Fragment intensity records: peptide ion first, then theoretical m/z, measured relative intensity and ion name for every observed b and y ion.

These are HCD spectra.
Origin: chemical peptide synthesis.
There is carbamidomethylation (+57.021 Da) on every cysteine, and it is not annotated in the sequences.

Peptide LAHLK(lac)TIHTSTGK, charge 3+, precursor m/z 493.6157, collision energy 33
```
147.1128 | 34 [y1]
185.1284 | 16 [b2]
204.1343 | 30 [y2]
305.1819 | 31 [y3]
315.6639 | 41 [y6++]
322.1874 | 85 [b3]
368.7213 | 4 [b6++]
392.2140 | 41 [y4]
422.7298 | 5 [y8++]
435.2714 | 14 [b4]
493.2617 | 100 [y5]
493.7927 | 7 [b8++]
522.7878 | 35 [y9++]
544.3166 | 6 [b9++]
579.3299 | 41 [y10++]
630.3206 | 59 [y6]
635.3875 | 10 [b5]
647.8593 | 46 [y11++]
666.8671 | 5 [b12++]
683.3779 | 14 [y12++]
736.4352 | 27 [b6]
743.4046 | 18 [y7]
844.4523 | 38 [y8]
849.5193 | 8 [b7]
1044.5684 | 22 [y9]
1157.6525 | 14 [y10]
```

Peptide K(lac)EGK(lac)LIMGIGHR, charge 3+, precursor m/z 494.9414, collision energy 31
```
156.5926 | 3 [y2++]
175.1190 | 45 [y1]
241.6453 | 5 [y4++]
270.1561 | 7 [y5++]
294.1554 | 11 [b4++]
312.1779 | 18 [y2]
330.1660 | 17 [b2]
335.6763 | 13 [y6++]
350.6974 | 1 [b5++]
369.1993 | 59 [y3]
387.1874 | 22 [b3]
407.2395 | 6 [b6++]
448.7604 | 8 [y8++]
482.2834 | 24 [y4]
501.2704 | 3 [b8++]
539.3049 | 100 [y5]
577.3292 | 4 [y10++]
587.3035 | 41 [b4]
670.3453 | 90 [y6]
700.3876 | 58 [b5]
783.4294 | 17 [y7]
813.4716 | 12 [b6]
944.5121 | 1 [b7]
1001.5336 | 2 [b8]
```

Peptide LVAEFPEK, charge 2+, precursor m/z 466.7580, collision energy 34
```
147.1128 | 20 [y1]
213.1598 | 16 [b2]
276.1554 | 8 [y2]
284.1969 | 2 [b3]
373.2082 | 100 [y3]
520.2766 | 31 [y4]
649.3192 | 10 [y5]
720.3563 | 52 [y6]
819.4247 | 11 [y7]
```

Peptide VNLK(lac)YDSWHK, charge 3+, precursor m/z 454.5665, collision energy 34
```
147.1128 | 63 [y1]
214.1186 | 43 [b2]
284.1717 | 74 [y2]
327.2027 | 11 [b3]
470.2510 | 20 [y3]
518.2484 | 16 [y7++]
557.2831 | 41 [y4]
672.3100 | 39 [y5]
835.3734 | 100 [y6]
1035.4894 | 35 [y7]
```